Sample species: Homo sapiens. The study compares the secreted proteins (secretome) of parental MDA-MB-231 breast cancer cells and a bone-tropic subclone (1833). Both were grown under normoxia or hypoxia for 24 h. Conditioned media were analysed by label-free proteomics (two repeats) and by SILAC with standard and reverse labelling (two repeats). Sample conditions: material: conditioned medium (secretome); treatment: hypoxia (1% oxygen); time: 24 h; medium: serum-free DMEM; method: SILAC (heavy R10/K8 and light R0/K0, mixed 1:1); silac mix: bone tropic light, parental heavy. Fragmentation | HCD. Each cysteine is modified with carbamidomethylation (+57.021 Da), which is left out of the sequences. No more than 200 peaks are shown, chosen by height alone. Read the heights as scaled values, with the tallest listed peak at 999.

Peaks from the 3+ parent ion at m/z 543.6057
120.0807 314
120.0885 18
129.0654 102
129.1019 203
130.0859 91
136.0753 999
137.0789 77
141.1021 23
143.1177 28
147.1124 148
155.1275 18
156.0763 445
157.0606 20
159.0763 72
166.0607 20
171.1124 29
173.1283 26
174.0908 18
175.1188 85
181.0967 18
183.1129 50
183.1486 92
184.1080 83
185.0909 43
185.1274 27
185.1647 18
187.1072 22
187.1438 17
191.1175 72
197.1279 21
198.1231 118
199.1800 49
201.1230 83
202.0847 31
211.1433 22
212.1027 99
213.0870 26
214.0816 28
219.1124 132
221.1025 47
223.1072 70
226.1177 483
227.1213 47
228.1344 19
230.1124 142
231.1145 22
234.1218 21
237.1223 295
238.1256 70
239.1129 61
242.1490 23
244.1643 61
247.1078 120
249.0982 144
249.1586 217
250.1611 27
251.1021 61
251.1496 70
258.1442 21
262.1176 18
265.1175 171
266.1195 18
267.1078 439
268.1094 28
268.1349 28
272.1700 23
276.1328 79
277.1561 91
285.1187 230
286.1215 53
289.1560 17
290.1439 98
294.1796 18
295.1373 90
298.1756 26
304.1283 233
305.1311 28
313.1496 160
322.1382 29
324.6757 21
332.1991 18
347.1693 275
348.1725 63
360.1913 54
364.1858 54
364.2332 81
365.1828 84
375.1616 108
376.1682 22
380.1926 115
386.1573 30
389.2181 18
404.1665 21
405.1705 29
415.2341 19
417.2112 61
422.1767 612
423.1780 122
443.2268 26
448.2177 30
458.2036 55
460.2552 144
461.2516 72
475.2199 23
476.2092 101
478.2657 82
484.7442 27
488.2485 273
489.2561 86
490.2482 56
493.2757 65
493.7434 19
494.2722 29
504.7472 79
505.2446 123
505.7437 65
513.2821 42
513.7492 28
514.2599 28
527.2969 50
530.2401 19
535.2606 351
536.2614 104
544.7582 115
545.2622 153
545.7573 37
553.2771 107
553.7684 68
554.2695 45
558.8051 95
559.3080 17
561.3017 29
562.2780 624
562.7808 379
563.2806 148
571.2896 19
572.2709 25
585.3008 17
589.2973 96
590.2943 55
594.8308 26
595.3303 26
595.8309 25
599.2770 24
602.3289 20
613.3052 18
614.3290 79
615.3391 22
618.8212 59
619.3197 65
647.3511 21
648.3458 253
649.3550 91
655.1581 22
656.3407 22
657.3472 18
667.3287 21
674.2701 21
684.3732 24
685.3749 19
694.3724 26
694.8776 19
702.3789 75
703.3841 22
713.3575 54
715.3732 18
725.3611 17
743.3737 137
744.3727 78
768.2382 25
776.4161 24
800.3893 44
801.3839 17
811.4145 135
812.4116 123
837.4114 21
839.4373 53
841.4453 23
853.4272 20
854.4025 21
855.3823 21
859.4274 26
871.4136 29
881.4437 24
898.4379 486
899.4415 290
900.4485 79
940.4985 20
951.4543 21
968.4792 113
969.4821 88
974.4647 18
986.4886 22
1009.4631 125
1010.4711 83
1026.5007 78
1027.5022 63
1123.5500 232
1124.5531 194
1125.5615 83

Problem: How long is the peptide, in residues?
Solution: Peptide length = 14 residues.

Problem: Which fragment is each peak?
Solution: 129.0654 = b2; 136.0753 = immonium Y; 137.0789 = immonium Y 13C; 156.0763 = y1; 159.0763 = int(GT); 183.1486 = int(LP-CO); 198.1231 = int(PQ-CO); 211.1433 = int(LP); 212.1027 = b3-H2O; 223.1072 = int(SY-CO); 226.1177 = int(PQ); 227.1213 = int(PQ) 13C; 230.1124 = b3; 231.1145 = b3 13C; 237.1223 = int(TY-CO); 238.1256 = int(TY-CO) 13C; 247.1078 = int(TY-H2O); 249.1586 = int(YL-CO); 250.1611 = int(YL-CO) 13C; 251.1021 = int(SY); 251.1496 = int(IH); 265.1175 = int(TY); 266.1195 = int(TY) 13C; 267.1078 = y2-H2O; 268.1094 = y2-H2O 13C; 268.1349 = y4^2; 277.1561 = int(YL); 285.1187 = y2; 286.1215 = y2 13C; 295.1373 = int(PQS-H2O); 304.1283 = int(GTY-H2O); 305.1311 = int(GTY-H2O) 13C; 313.1496 = int(PQS); 322.1382 = int(GTY); 324.6757 = y5^2; 364.1858 = int(SYL); 364.2332 = int(LIH); 375.1616 = b4-H2O; 376.1682 = b4-H2O 13C; 380.1926 = int(IHE); 404.1665 = y3-H2O; 422.1767 = y3; 423.1780 = y3 13C; 476.2092 = int(PQSY); 488.2485 = b5-H2O; 489.2561 = b5-H2O 13C; 493.2757 = int(LIHE); 504.7472 = y8-H2O^2; 505.2446 = y8-NH3^2; 505.7437 = y8-NH3^2 13C; 513.7492 = y8^2; 527.2969 = int(YLIH); 535.2606 = y4; 536.2614 = y4 13C; 553.2771 = y9-H2O^2; 553.7684 = y9-NH3^2; 554.2695 = y9-NH3^2 13C; 562.2780 = y9^2; 562.7808 = y9^2 13C; 563.2806 = y9^2 13C2; 585.3008 = b6-H2O; 589.2973 = int(PQSYL); 618.8212 = y10^2; 619.3197 = y10^2 13C; 648.3458 = y5; 649.3550 = y5 13C; 702.3789 = int(PQSYLI); 703.3841 = int(PQSYLI) 13C; 713.3575 = b7-H2O; 800.3893 = b8-H2O; 811.4145 = y6; 812.4116 = y6 13C; 898.4379 = y7; 899.4415 = y7 13C; 900.4485 = y7 13C2; 1009.4631 = y8-NH3; 1010.4711 = y8-NH3 13C; 1026.5007 = y8; 1027.5022 = y8 13C; 1123.5500 = y9; 1124.5531 = y9 13C; 1125.5615 = y9 13C2

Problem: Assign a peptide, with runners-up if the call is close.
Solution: AGTYLPQSYLIHEH
Confidence: 0.99
Other contenders: none

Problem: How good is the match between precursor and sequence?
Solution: Error in ppm: -2.6 (calculated m/z 543.6071).